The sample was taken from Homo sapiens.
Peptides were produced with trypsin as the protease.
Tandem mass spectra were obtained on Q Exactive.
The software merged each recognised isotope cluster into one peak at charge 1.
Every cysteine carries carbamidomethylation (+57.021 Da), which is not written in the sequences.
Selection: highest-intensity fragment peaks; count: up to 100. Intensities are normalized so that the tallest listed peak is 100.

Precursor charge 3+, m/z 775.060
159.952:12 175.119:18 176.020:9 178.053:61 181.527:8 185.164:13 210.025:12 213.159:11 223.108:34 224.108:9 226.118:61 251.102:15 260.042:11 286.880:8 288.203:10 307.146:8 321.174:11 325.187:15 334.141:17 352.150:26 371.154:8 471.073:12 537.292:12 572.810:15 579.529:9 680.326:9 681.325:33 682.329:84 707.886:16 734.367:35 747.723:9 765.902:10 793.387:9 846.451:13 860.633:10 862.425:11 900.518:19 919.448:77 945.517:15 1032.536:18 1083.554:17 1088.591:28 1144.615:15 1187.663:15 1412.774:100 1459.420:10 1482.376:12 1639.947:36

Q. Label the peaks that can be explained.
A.
| m/z | ion |
|---|---|
| 175.12 | y1 |
| 288.20 | y2 |
| 734.37 | y6 |
| 862.43 | y7 |
| 919.45 | y8 |
| 1032.54 | y9 |
| 213.16 | b2 |
| 846.45 | b7 |
| 945.52 | b8 |
| 537.29 | b9 2+ |
| 1144.62 | b10 |
| 572.81 | b10 2+ |
| 681.33 | y12-NH3 2+ |
| 185.16 | a2 |

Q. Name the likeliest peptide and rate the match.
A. LVQYRGEVQAM[+15.9949]LGQSTEELR [very strong, 99%]

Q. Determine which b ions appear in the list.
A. b2, b7, b8, b9 and b10.

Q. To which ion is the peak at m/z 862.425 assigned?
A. mz=862.425; ion=y7; description=the last 7 residues (QSTEELR), charge 1+

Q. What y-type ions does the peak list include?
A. y1, y2, y6, y7, y8 and y9.